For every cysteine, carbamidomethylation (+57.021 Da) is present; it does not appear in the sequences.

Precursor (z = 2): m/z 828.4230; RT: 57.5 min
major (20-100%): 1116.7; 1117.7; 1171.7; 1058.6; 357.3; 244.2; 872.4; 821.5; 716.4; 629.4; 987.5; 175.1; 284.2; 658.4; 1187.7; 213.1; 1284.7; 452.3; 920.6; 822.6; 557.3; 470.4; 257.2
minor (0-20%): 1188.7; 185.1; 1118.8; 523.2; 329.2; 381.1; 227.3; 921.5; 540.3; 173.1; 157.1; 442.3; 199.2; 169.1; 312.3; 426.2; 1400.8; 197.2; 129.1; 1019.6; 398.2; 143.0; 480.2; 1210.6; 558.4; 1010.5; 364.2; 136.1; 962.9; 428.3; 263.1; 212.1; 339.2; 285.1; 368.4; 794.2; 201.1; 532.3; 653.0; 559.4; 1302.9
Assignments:
- imm. Y, 136.1
- b2, 143.0
- y1-H2O, 157.1
- y1, 175.1
- b3, 257.2
- b5-NH3, 452.3
- b6, 540.3
- y5, 557.3
- y5 isotope, 558.4
- y6, 658.4
- y7, 821.5
- y7 isotope, 822.6
- y8, 920.6
- y8 isotope, 921.5
- y9, 1019.6
- y10, 1116.7
- y10 isotope, 1117.7
- y11, 1187.7
- y11 isotope, 1188.7
- y12-H2O, 1284.7
- y12, 1302.9
Match: AANPDAPVVYTGPLDR
Reliability: confident, 99%
PTMs: none
Share of listed intensity explained: 41%
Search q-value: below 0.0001
From protein: UDP-galactopyranose mutase (glf, I7GAR6)
Taxon: Mycolicibacterium smegmatis

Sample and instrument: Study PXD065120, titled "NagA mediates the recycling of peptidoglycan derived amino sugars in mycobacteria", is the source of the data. Sample: Mycolicibacterium smegmatis. Recorded for this sample: material: whole cells; medium: Middlebrook 7H9; time: mid-exponential phase (OD600 0.8); genotype: wild type. Enzyme used for proteolysis: trypsin. The measurements were made on Orbitrap Fusion. Fragment masses are of low resolution, good to about 0.5 m/z.